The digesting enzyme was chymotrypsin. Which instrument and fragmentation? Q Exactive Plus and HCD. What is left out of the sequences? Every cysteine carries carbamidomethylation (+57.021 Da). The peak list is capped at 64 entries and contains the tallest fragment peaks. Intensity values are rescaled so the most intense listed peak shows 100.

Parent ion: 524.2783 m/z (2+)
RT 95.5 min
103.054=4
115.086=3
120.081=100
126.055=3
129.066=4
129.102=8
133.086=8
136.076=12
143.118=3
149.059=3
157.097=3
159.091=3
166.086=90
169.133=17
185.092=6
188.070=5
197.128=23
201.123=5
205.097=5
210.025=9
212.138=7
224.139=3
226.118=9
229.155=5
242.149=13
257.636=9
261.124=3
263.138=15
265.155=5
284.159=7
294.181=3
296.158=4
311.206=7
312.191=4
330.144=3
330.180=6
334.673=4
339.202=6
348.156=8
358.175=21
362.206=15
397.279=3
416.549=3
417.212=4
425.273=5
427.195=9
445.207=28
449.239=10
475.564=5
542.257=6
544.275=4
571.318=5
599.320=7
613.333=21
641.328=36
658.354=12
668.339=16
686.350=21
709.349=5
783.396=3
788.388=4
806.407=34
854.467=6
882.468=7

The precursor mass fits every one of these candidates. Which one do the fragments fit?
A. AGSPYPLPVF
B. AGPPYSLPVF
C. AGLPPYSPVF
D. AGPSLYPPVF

AGLPPYSPVF (C).

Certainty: confident
Peak identities: F immonium at 120.081, b2 at 129.066, Y immonium at 136.076, internal SP-28 at 157.097, y1 at 166.086, internal PV-28 at 169.133, internal SP at 185.092, internal PV at 197.128, b3-18 at 224.139, b3 at 242.149, internal PY at 261.124, y2 at 265.155, internal SPV at 284.159, a4 at 311.206, internal PYS-18 at 330.144, b4 at 339.202, internal PYS at 348.156, internal PPY at 358.175, y3 at 362.206, internal PPYS at 445.207, y4 at 449.239, internal PPYSP at 542.257, internal PYSPV at 544.275, b6 at 599.320, internal PPYSPV at 641.328, a7 at 658.354, b7-18 at 668.339, b7 at 686.350, y6 at 709.349, b8 at 783.396, y7 at 806.407, b9 at 882.468